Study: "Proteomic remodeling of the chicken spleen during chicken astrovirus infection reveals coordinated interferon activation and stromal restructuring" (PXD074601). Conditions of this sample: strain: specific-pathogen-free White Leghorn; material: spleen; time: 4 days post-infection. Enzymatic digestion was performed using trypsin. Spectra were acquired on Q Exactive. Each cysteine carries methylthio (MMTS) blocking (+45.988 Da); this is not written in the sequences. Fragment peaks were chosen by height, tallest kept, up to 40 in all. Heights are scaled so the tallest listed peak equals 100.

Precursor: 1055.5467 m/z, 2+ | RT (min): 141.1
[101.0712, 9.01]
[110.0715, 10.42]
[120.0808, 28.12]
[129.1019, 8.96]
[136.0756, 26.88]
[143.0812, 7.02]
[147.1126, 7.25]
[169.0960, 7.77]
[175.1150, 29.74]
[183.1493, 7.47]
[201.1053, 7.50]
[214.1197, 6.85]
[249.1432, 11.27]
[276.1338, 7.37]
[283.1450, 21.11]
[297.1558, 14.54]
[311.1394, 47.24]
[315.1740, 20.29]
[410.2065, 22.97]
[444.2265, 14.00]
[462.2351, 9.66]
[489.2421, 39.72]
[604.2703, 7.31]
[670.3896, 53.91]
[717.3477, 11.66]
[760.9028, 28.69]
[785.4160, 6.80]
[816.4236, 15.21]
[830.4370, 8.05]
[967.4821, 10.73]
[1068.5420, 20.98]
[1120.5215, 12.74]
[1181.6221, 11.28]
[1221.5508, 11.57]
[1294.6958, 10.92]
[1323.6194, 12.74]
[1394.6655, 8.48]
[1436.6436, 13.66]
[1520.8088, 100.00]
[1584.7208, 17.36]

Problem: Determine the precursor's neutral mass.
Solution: First m/z − 1.00728, then × 2: 2109.079 Da.

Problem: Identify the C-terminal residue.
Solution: Residue: arginine (R).

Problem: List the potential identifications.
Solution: AAATFQPELLTHILDGGAER - near certain

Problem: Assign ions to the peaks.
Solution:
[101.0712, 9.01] [immonium Q]
[110.0715, 10.42] [immonium H]
[120.0808, 28.12] [immonium F]
[129.1019, 8.96] [n/a]
[136.0756, 26.88] [n/a]
[143.0812, 7.02] [b2]
[147.1126, 7.25] [n/a]
[169.0960, 7.77] [n/a]
[175.1150, 29.74] [n/a]
[183.1493, 7.47] [n/a]
[201.1053, 7.50] [n/a]
[214.1197, 6.85] [b3]
[249.1432, 11.27] [n/a]
[276.1338, 7.37] [internal FQ]
[283.1450, 21.11] [n/a]
[297.1558, 14.54] [b4-H2O]
[311.1394, 47.24] [n/a]
[315.1740, 20.29] [n/a]
[410.2065, 22.97] [n/a]
[444.2265, 14.00] [b5-H2O]
[462.2351, 9.66] [b5]
[489.2421, 39.72] [y5]
[604.2703, 7.31] [y6]
[670.3896, 53.91] [n/a]
[717.3477, 11.66] [y7]
[760.9028, 28.69] [y14++]
[785.4160, 6.80] [n/a]
[816.4236, 15.21] [y15-NH3++]
[830.4370, 8.05] [y8]
[967.4821, 10.73] [y9]
[1068.5420, 20.98] [y10]
[1120.5215, 12.74] [n/a]
[1181.6221, 11.28] [y11]
[1221.5508, 11.57] [n/a]
[1294.6958, 10.92] [y12]
[1323.6194, 12.74] [n/a]
[1394.6655, 8.48] [n/a]
[1436.6436, 13.66] [n/a]
[1520.8088, 100.00] [y14]
[1584.7208, 17.36] [n/a]

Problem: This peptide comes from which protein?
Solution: Acyl-coenzyme A oxidase (ACOX1, A0A8V1AKL4), residues 94 to 113; the same sequence is also encoded elsewhere (other genes: 1).

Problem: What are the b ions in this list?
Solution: b2, b3 and b5.

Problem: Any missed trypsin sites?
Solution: No missed sites.

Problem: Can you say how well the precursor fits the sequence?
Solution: Calculated m/z: 1055.5500; error: -3.1 ppm.